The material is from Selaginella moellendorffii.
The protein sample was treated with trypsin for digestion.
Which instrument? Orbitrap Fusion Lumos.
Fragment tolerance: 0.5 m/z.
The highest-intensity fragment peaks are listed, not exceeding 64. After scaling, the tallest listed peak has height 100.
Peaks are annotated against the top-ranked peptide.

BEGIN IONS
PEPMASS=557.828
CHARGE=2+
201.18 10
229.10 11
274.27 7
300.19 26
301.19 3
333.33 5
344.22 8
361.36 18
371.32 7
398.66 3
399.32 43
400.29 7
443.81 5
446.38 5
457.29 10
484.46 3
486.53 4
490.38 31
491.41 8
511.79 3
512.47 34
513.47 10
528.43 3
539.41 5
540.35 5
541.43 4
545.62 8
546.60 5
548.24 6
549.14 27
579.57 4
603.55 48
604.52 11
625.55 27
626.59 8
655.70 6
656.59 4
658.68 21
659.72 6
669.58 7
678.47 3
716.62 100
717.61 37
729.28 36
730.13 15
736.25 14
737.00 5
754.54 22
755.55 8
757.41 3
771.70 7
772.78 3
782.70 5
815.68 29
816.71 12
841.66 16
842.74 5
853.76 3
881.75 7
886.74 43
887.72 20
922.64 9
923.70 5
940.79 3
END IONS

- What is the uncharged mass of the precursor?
  1113.641 Da, where the mass equals 2 times (m/z − 1.00728).

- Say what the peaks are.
  a2 201.18 | y2 274.27 | b3 300.19 | y3 361.36 | a4 371.32 | b4 399.32 | b4+i 400.29 | a5 484.46 | y4 490.38 | y4+i 491.41 | b5 512.47 | b5+i 513.47 | precursor-H2O^2 549.14 | y5 603.55 | y5+i 604.52 | b6 625.55 | b6+i 626.59 | y6 716.62 | y6+i 717.61 | b7 754.54 | b7+i 755.55 | y7 815.68 | y7+i 816.71 | b8 841.66 | b8+i 842.74 | y8 886.74 | y8+i 887.72 | b9-H2O 922.64 | b9-H2O+i 923.70 | b9 940.79

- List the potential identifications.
  DLAVILESVR (99%)

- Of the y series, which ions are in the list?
  y2, y3, y4, y5, y6, y7 and y8.

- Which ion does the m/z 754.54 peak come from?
  m/z 754.54 is b7: the first 7 residues (DLAVILE), charge 1+.

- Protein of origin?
  methionine--tRNA ligase (SELMODRAFT_155208, D8SGU7), residues 429 to 438; number of other genes with the same peptide: 1.